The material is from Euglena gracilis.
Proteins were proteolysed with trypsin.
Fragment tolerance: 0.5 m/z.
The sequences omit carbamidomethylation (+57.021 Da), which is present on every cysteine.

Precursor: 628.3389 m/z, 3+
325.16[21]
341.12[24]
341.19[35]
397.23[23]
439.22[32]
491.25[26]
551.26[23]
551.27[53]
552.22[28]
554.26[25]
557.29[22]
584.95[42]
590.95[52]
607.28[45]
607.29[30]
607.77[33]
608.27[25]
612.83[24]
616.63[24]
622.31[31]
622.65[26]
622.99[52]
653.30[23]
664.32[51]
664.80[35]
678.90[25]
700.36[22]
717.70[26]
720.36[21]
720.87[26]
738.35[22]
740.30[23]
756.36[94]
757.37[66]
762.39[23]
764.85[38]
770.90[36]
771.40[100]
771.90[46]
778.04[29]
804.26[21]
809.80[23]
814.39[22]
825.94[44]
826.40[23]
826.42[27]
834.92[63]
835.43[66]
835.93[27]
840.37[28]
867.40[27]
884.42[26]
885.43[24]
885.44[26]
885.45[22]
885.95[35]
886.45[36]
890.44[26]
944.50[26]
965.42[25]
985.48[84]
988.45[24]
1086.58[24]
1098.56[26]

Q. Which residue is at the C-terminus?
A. Lysine, i.e. K.

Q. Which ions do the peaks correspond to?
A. 397.23 y3 +HLK, 756.36 y6 +QCA, 884.42 y7 +Q, 985.48 y8 +T, 1098.56 y9 +L, 607.28 y10++ +D, 664.32 y11++ +L, 720.87 y12++ +L, 771.40 y13++ +T, 835.43 y14++ +Q, 885.95 y15++ +T, 590.95 y15+++, 557.29 b5, 738.35 y6-H2O, 867.40 y7-NH3, 325.16 b3-H2O, 653.30 b6-NH3, 622.31 precursor-H2O+++

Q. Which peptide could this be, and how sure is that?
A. LTQTLLDLTQQCAHLK 0.99

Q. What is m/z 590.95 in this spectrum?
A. That peak, m/z 590.95, is y15+++: the last 15 residues (TQTLLDLTQQCAHLK), charge 3+.